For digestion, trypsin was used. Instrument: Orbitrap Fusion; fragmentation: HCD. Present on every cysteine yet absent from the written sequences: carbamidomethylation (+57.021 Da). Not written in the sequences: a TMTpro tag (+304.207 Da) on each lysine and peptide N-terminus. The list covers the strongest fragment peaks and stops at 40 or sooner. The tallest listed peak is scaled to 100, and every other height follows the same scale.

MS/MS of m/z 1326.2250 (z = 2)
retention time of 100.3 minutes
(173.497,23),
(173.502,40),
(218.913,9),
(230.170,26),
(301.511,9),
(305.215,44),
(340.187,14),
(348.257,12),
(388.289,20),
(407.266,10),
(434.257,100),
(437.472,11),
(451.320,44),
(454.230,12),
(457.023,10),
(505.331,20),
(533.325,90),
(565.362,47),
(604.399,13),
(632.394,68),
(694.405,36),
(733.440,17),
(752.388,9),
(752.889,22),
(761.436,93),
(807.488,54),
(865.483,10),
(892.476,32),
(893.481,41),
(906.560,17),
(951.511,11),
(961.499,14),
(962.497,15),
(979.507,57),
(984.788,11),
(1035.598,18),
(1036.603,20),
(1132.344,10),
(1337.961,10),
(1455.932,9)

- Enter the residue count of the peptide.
  Number of residues: 18.

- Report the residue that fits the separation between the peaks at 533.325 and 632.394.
  A difference of 99.069 is observed; it matches valine (V), residue mass 99.068.

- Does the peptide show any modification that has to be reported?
  Nope.

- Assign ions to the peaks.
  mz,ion
451.320,y(1)
565.362,y(2)
694.405,y(3)
807.488,y(4)
906.560,y(5)
1035.598,y(6)
434.257,b(1)
533.325,b(2)
632.394,b(3)
761.436,b(4)
892.476,b(5)
979.507,b(6)
961.499,b(6)-18
505.331,a(2)
604.399,a(3)
733.440,a(4)
951.511,a(6)
340.187,internal PLE
454.230,internal PLEN
305.215,tag ion
962.497,b(6)-18 iso1
1036.603,y(6) iso1

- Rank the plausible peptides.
  EVVEMSPLENAIEVLENK
Probability: 99%
Lower-ranked matches: none found

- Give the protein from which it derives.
  Dedicator of cytokinesis protein 4 (Dock4, A0A8I5ZNR8), residues 1471 to 1488.